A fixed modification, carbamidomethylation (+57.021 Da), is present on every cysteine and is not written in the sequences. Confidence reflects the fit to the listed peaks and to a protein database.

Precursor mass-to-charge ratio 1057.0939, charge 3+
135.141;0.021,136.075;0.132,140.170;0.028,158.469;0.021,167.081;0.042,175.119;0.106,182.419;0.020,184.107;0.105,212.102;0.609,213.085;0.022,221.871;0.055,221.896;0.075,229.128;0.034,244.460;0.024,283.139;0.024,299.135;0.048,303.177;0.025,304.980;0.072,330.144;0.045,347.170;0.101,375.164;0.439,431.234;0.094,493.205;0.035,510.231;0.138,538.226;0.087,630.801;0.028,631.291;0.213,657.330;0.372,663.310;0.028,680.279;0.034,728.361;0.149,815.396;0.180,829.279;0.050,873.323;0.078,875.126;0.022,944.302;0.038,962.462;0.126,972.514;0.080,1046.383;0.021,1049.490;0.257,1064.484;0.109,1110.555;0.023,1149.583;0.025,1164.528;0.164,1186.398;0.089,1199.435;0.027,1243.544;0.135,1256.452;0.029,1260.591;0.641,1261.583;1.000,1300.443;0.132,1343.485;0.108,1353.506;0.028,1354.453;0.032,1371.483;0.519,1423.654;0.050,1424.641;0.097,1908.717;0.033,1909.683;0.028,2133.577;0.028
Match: DGPMCMHDNQGGAPNYYPN(deam)SFSAPEQQR [good, 95%]
Modifications: deamidation on N19
Precursor error: -5.1 ppm
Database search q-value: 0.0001
Organism: Mus musculus
Stretches of unproven order: D1-H7, N9-Q10, P14-Y16, P24-E25
Annotation:
y11 1261.583
int PN 212.102
b13 1371.483
int PNY 375.164
y5 657.330
y9 1049.490
y11²⁺ 631.291
y7 815.396
y10 1164.528
y6 728.361
imm. Y 136.075
b12 1300.443
y8 962.462
a13 1343.485
y1 175.119
int PN-CO 184.107
y12 1424.641
y3 431.234
b10 1186.398
int PNYY 538.226
b16²⁺ 873.323
b7 829.279
b8 944.302
b17 1908.717
b13-NH3 1354.453
y2 303.177
int APN 283.139
int PN(deam) 213.085

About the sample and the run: The biological material was derived from Mus musculus. Sample details: material: male germ cells; fraction: fraction 1. Digestion was done with trypsin. Peptides were fragmented with HCD and the spectra were recorded on Q Exactive HF.